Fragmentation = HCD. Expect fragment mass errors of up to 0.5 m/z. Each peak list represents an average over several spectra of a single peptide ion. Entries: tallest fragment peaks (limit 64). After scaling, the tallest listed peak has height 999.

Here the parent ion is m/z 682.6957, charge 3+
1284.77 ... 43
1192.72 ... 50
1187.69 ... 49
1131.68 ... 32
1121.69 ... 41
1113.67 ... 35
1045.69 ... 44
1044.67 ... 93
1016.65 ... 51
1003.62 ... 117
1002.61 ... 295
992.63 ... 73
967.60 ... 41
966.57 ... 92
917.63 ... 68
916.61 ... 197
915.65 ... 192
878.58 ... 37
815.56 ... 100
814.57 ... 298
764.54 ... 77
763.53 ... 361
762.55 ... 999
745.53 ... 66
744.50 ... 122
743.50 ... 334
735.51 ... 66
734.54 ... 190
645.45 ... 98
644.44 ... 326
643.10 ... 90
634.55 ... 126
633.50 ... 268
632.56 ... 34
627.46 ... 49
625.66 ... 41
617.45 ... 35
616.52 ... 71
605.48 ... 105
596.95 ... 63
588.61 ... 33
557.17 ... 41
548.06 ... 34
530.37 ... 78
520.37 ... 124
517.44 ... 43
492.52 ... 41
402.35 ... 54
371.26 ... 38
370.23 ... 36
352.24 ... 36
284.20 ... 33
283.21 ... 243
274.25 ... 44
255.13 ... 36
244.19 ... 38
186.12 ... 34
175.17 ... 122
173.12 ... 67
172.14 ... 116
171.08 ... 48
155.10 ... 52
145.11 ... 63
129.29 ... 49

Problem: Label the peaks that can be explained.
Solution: {"175.17": "y1", "274.25": "y2", "402.35": "y3", "530.37": "y4", "644.44": "y5", "743.50": "y6", "814.57": "y7", "915.65": "y8", "1002.61": "y9", "1187.69": "y11", "1284.77": "y12", "643.10": "y12++", "520.37": "b4", "633.50": "b5", "762.55": "b6", "916.61": "b8", "1044.67": "b9", "1131.68": "b10", "627.46": "y5-NH3", "616.52": "b5-NH3", "605.48": "a5", "734.54": "a6", "617.45": "b5-NH3 M+1", "634.55": "b5 M+1", "645.45": "y5 M+1", "763.53": "b6 M+1", "815.56": "y7 M+1", "917.63": "b8 M+1", "1003.62": "y9 M+1", "1045.69": "b9 M+1"}

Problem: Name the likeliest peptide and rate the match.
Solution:
- RVTYIEPGQSTAVNQQVR, probability 99%

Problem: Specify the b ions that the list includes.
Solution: b4, b5, b6, b8, b9 and b10.